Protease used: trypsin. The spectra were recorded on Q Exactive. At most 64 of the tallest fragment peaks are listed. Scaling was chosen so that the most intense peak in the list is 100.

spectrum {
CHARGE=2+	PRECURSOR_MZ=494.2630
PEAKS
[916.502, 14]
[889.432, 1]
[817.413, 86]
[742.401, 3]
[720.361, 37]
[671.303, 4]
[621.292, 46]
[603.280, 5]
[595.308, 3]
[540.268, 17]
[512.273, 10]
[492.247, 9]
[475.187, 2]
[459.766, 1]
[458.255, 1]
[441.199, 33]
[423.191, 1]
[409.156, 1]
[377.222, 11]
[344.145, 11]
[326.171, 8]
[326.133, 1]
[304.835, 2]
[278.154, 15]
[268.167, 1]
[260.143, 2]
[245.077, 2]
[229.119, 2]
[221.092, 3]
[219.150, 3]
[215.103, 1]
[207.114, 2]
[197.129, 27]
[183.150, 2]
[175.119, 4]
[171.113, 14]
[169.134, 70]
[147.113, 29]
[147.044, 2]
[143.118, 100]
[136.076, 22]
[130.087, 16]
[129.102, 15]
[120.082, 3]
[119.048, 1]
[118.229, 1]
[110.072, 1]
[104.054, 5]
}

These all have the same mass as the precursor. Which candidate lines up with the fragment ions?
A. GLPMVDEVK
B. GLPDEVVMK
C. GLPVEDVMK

Answer: C
Matched b and y ion counts: 5 for A, 7 for B and 9 for C.

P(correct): 99%
Interpreted peaks: imm(M) (104.054), y1-18 (129.102), y1-17 (130.087), a2 (143.118), y1 (147.113), int PV-28 (169.134), b2 (171.113), int PV (197.129), int DV (215.103), int VE (229.119), int ED (245.077), y2-18 (260.143), b3 (268.167), y2 (278.154), int VED-18 (326.133), int PVE (326.171), int VED (344.145), y3 (377.222), int PVED (441.199), int EDVM (475.187), y4 (492.247), int PVEDV (540.268), y5-18 (603.280), y5 (621.292), int PVEDVM (671.303), y6 (720.361), y7 (817.413)